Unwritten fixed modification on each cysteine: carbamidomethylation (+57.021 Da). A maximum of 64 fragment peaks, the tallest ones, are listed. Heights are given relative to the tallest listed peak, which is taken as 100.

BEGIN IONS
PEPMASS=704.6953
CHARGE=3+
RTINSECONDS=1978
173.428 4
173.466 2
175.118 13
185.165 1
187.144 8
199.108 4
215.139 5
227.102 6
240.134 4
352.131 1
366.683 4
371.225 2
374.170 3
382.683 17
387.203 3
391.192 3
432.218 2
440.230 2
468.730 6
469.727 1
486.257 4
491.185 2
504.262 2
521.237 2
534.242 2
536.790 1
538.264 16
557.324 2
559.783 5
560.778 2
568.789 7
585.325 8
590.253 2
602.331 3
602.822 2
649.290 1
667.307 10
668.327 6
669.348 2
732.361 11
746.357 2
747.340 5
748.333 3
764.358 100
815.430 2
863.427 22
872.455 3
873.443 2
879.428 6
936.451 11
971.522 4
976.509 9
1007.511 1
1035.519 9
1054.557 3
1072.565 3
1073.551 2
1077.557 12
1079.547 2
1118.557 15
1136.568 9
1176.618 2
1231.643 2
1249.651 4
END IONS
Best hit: KIEDVM[Oxidation]FGVTIVPEFTDR [0.99]
Calculated monoisotopic mass: 2111.0609 Da
Backbone bonds with an ion: 13 of 17
Protein's organism: Fusobacterium nucleatum
Neutral mass: 2111.064 Da
Fragment matches:
175.118  y1
187.144  int TI-CO
199.108  int PE-CO
215.139  int TI
227.102  int PE
352.131  int M[Oxidation]FG
366.683  b6 2+
374.170  y3-NH3
382.683  y6 2+
391.192  y3
432.218  y7 2+
468.730  b8 2+
486.257  b4
491.185  int EDVM[Oxidation]
521.237  y4-NH3
538.264  y4
559.783  b10-H2O 2+
568.789  b10 2+
585.325  b5
649.290  y5-H2O
667.307  y5
732.361  b6
764.358  y6
815.430  b7-CH4SO
863.427  y7
872.455  b8-CH4SO
879.428  b7
936.451  b8
971.522  b9-CH4SO
976.509  y8
1035.519  b9
1072.565  b10-CH4SO
1077.557  y9
1118.557  b10-H2O
1136.568  b10
1176.618  y10
1231.643  b11-H2O
1249.651  b11

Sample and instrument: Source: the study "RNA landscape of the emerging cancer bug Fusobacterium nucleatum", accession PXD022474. The sample comes from Fusobacterium nucleatum subsp. nucleatum ATCC 23726. Peptides were generated by digestion with trypsin. Acquired on Orbitrap Fusion with HCD.